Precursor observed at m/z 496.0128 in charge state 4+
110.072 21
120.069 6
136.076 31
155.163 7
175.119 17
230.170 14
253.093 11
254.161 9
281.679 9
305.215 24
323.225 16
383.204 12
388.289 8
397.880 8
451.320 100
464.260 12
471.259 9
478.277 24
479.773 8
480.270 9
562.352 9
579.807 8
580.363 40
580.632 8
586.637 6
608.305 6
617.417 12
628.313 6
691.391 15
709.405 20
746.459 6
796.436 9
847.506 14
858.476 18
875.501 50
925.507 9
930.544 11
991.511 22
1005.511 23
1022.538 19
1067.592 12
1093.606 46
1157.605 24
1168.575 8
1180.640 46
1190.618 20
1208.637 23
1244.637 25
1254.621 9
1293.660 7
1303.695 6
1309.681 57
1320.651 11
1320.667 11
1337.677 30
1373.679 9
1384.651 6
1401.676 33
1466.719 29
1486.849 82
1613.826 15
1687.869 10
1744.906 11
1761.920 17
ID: (tmtpro)-RREEM(ox)YSEEK(tmtpro)
Certainty: very high
Runners-up: none in contention
Precursor mass error: -0.5 ppm; Organism: Python bivittatus; Stretches of unproven order: R1-R2
Peak identities:
imm. Y	136.076
y_2-H2O++	281.679
whole tag	305.215
y_1	451.320
y_2-H2O	562.352
y_2	580.363
b_2	617.417
b_7-NH3++	628.313
y_3-H2O	691.391
y_3	709.405
b_3	746.459
y_4	796.436
a_4	847.506
b_4-NH3	858.476
b_4	875.501
b_5-NH3	1005.511
b_5	1022.538
b_6-NH3	1168.575
b_7-CH4SO	1208.637
b_7-H2O	1254.621
b_8-CH4SO	1337.677
a_8	1373.679
b_8-NH3	1384.651
b_8	1401.676
b_9-CH4SO	1466.719

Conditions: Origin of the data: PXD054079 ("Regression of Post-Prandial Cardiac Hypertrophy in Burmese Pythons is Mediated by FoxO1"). This one is from Python bivittatus. Sample details: material: heart ventricle tissue; mixed: pooled feeding timepoints (TMT multiplex). Cleaved with trypsin. The measurements were made on Q Exactive HF-X. The peak lists were processed by MaxQuant, which moves fragments of known charge to their 1+ m/z.